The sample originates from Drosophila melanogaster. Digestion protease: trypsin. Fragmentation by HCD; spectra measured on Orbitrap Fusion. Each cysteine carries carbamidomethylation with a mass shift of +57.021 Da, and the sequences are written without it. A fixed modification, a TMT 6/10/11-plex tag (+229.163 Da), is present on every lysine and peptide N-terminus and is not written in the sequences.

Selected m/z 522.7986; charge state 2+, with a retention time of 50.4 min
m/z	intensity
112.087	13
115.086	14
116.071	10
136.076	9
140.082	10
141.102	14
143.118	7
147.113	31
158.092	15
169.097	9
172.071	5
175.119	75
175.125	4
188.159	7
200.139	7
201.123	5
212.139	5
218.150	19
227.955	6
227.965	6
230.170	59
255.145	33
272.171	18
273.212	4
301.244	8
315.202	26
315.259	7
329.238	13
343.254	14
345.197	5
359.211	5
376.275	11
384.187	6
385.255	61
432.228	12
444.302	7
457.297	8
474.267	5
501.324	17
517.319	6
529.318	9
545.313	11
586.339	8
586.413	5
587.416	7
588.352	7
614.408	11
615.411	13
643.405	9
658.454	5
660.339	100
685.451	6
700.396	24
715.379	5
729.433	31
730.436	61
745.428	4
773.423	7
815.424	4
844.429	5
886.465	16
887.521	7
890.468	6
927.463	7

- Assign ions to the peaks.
  175.119 is y1 | 272.171 is y2 | 385.255 is y3 | 700.396 is y6 | 345.197 is b1 | 432.228 is b2 | 545.313 is b3 | 660.339 is b4 | 773.423 is b5 | 158.092 is y1-NH3 | 255.145 is y2-NH3 | 517.319 is a3 | 745.428 is a5 | 112.087 is immonium R-NH3 | 230.170 is intact tag

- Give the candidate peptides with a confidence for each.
  DSLDIPR - 0.99

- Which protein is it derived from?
  Lipophorin receptor 1, isoform K (LpR1, A8JRD0), residues 709 to 715 (other genes whose proteins hold it: 1).

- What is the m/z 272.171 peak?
  Ion y2 is the peak at m/z 272.171: the last 2 residues (PR), charge 1+.

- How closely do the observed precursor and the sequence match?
  From the calculated m/z, 522.7980, an error of +1.2 ppm follows.

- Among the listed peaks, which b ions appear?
  b1, b2, b3, b4 and b5.